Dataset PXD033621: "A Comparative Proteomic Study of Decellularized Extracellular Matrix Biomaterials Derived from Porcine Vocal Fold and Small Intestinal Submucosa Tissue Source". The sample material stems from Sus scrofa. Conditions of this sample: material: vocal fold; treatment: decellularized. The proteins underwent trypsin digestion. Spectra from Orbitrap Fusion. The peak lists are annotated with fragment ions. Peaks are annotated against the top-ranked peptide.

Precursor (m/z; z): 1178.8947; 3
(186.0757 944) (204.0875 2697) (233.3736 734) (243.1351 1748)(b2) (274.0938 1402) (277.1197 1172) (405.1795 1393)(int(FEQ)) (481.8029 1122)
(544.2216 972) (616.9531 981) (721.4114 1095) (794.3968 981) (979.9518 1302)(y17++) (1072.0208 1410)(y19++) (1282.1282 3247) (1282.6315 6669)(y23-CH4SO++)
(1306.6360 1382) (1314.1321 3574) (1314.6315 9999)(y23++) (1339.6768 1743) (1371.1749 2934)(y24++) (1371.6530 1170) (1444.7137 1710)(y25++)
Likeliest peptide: IEFEQFLPM(ox)LQAISNN(deam)KDQGSYEDFVEGLR [20%]; or IEFEQFLPM(ox)LQAISN(deam)NKDQGSYEDFVEGLR [20%]; or IEFEQFLP(ox)MLQAISN(deam)NKDQGSYEDFVEGLR [10%]; or other [50%]
Positional isomers that this scan does not fully resolve.